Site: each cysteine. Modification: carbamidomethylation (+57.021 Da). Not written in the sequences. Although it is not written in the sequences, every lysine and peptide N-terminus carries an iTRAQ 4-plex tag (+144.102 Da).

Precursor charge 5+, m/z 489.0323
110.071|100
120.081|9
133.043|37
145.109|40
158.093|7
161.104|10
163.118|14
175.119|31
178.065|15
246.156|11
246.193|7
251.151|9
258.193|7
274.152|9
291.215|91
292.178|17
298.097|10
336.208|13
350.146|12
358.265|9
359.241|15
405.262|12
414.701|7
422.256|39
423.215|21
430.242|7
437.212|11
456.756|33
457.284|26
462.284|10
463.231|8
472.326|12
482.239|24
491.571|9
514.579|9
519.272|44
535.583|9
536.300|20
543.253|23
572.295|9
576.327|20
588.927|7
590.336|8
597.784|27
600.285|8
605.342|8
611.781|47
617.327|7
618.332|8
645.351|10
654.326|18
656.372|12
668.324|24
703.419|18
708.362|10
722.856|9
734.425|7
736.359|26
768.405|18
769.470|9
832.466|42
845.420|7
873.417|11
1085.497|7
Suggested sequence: FIGNCHPDHLHCCINMK
Probability correct: 0.99
Modifications: only the fixed ones | Theoretical neutral mass: 2440.1265 Da | Error: -0.5 ppm | Species: Mus musculus | Precursor neutral mass: 2440.125 Da | Residues the ladder does not order: P7-D8, C12-I14
Assignments:
110.071|100 (immonium H)
120.081|9 (immonium F)
133.043|37 (immonium C(cam))
145.109|40 (whole tag)
158.093|7 (?)
161.104|10 (?)
163.118|14 (?)
175.119|31 (?)
178.065|15 (?)
246.156|11 (?)
246.193|7 (?)
251.151|9 (int. HL)
258.193|7 (?)
274.152|9 (?)
291.215|91 (y1)
292.178|17 (b1)
298.097|10 (int. CH)
336.208|13 (?)
350.146|12 (int. HPD)
358.265|9 (?)
359.241|15 (?)
405.262|12 (b2)
414.701|7 (?)
422.256|39 (y2)
423.215|21 (?)
430.242|7 (?)
437.212|11 (b6++)
456.756|33 (?)
457.284|26 (?)
462.284|10 (b3)
463.231|8 (int. PDHL)
472.326|12 (?)
482.239|24 (?)
491.571|9 (b11+++)
514.579|9 (?)
519.272|44 (y3-NH3)
535.583|9 (?)
536.300|20 (y3)
543.253|23 (b8++)
572.295|9 (?)
576.327|20 (b4)
588.927|7 (?)
590.336|8 (?)
597.784|27 (?)
600.285|8 (?)
605.342|8 (?)
611.781|47 (b9++)
617.327|7 (?)
618.332|8 (?)
645.351|10 (?)
654.326|18 (?)
656.372|12 (?)
668.324|24 (b10++)
703.419|18 (?)
708.362|10 (a5)
722.856|9 (?)
734.425|7 (?)
736.359|26 (b5)
768.405|18 (?)
769.470|9 (?)
832.466|42 (?)
845.420|7 (a6)
873.417|11 (b6)
1085.497|7 (b8)

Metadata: The sample was sourced from Mus musculus. The peptides result from digestion with trypsin. Data acquired on Q Exactive.